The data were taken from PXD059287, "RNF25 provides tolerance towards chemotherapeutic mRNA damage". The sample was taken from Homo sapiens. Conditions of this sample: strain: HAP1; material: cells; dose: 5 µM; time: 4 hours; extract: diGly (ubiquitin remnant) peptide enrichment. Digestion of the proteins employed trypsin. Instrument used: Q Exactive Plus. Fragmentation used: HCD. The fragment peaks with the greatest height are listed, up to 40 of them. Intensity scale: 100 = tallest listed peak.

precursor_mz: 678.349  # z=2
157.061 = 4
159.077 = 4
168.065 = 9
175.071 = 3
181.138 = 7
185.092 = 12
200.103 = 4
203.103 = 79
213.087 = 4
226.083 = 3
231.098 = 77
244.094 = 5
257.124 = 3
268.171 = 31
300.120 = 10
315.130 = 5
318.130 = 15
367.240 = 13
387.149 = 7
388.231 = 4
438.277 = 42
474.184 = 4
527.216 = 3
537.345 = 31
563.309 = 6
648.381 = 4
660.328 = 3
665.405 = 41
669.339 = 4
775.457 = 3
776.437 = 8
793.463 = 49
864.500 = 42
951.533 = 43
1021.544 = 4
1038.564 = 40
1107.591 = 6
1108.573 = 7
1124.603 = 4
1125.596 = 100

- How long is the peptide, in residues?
  Number of residues: 13.

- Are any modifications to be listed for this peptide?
  Yes. What should be reported: a heavy SILAC label on R13.

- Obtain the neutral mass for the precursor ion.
  Neutral mass: 1354.683 Da; formula: (m/z − 1.00728) × 2.

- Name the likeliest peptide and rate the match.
  - TESSSAQQVAVSR[+6.0201] (confident)

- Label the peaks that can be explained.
  181.14,y1
268.17,y2
367.24,y3
438.28,y4
537.35,y5
665.41,y6
793.46,y7
864.50,y8
951.53,y9
1038.56,y10
1125.60,y11
231.10,b2
318.13,b3
648.38,y6-NH3
775.46,y7-H2O
776.44,y7-NH3
388.23,y7-H2O++
1021.54,y10-NH3
1107.59,y11-H2O
1108.57,y11-NH3
213.09,b2-H2O
300.12,b3-H2O
387.15,b4-H2O
474.18,b5-H2O
203.10,a2
669.34,precursor-H2O++
157.06,int SS-H2O
159.08,int SA
175.07,int SS
200.10,int AQ
257.12,int QQ

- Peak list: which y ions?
  y1, y2, y3, y4, y5, y6, y7, y8, y9, y10 and y11.

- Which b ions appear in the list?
  b2 and b3.